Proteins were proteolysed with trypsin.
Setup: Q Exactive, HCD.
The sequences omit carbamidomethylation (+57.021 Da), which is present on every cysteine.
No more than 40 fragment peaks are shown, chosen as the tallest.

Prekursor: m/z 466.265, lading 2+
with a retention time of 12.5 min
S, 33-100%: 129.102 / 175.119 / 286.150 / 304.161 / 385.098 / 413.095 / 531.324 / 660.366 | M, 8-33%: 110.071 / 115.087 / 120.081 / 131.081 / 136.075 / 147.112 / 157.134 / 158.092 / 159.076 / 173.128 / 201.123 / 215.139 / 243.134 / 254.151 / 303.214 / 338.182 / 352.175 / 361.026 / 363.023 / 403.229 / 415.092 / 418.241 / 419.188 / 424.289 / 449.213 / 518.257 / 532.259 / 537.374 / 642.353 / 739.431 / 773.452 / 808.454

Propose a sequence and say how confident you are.
ASIEIDRK
Confidence in the match: firm
Other contenders: none in contention

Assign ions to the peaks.
129.10 -> y1-H2O, 131.08 -> a2, 147.11 -> y1, 159.08 -> b2, 254.15 -> b3-H2O, 303.21 -> y2, 418.24 -> y3, 531.32 -> y4, 642.35 -> y5-H2O, 660.37 -> y5, 773.45 -> y6